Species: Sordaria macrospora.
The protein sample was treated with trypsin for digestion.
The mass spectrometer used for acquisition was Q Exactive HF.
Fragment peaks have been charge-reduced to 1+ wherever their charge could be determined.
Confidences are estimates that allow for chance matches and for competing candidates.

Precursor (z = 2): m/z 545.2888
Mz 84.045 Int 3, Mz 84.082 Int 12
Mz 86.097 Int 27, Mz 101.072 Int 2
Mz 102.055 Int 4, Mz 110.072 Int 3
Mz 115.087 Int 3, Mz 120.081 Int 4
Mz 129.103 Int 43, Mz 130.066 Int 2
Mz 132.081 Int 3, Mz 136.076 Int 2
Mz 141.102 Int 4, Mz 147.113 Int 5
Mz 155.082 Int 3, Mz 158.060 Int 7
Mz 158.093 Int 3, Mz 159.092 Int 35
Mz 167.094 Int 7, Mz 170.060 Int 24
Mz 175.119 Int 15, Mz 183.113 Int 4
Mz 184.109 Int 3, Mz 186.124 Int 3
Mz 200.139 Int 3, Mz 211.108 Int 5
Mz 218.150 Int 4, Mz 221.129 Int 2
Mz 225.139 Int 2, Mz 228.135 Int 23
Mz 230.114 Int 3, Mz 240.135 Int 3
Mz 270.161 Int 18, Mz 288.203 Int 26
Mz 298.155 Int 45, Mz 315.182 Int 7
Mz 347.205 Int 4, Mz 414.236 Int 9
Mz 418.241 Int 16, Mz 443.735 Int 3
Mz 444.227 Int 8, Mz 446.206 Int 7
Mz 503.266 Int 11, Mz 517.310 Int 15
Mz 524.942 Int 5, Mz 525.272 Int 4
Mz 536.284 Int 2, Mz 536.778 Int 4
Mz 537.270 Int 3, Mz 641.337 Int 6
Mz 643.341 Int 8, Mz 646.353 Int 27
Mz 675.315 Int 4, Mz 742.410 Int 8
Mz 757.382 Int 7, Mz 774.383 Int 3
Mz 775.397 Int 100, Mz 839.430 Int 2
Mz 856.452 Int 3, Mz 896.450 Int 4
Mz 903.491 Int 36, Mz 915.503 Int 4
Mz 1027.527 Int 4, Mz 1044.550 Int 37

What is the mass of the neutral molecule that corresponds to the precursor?
1088.563 Da, where the mass equals 2 times (m/z − 1.00728).

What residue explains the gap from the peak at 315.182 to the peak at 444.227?
Gap: 129.045 | Match: glutamate (E) | Residue mass: 129.043

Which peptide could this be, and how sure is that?
WKEEVAATR
Probability: 99%

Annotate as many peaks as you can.
  84.045 immonium E-18
  84.082 immonium K-17
  102.055 immonium E
  158.093 y1-17
  159.092 immonium W
  175.119 y1
  298.155 b2-17
  315.182 b2
  347.205 y3
  418.241 y4
  443.735 y8-17^2
  444.227 b3
  517.310 y5
  536.284 parent-18^2
  536.778 parent-17^2
  646.353 y6
  757.382 y7-18
  775.397 y7
  903.491 y8